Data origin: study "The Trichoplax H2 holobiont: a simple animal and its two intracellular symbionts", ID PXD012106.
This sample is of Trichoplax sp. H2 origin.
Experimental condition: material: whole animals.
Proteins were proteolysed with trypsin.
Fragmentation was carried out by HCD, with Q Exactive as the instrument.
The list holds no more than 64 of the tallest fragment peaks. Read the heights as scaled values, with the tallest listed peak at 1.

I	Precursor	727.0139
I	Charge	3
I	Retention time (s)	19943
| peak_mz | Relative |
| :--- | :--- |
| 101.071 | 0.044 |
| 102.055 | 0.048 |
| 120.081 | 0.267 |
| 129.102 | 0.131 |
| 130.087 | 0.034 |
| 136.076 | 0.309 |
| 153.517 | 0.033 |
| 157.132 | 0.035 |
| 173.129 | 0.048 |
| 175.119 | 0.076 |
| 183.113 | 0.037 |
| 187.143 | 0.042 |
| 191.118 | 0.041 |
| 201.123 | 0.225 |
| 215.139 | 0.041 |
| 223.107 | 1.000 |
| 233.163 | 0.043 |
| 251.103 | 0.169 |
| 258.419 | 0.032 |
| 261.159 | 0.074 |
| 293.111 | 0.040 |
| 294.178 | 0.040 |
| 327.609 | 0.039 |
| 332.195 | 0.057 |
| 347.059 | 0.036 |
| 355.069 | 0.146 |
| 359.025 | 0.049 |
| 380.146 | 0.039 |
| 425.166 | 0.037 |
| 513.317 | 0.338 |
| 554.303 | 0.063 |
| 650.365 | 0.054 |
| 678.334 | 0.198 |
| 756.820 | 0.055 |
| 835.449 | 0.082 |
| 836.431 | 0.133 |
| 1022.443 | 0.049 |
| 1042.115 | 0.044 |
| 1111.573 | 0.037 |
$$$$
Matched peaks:
101.071 → imm Q
102.055 → imm E
136.076 → imm Y
175.119 → y_1
187.143 → internal TI-CO
215.139 → internal TI
223.107 → a_2
251.103 → b_2
293.111 → internal YE
380.146 → b_3
513.317 → y_4
650.365 → y_5
678.334 → y_11²⁺
835.449 → y_7
Possible peptides:
1) SYEETTIDEYLANHPQLR (prob. 90%)
Mods: none
Molecular formula: C95H143N25O34
Calculated mass: 2178.0229 Da
Share of listed intensity explained: 58%
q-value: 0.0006
Protein: ATP synthase subunit d, mitochondrial (TRIADDRAFT_36784, B3SCZ7)
Measured neutral mass: 2178.020 Da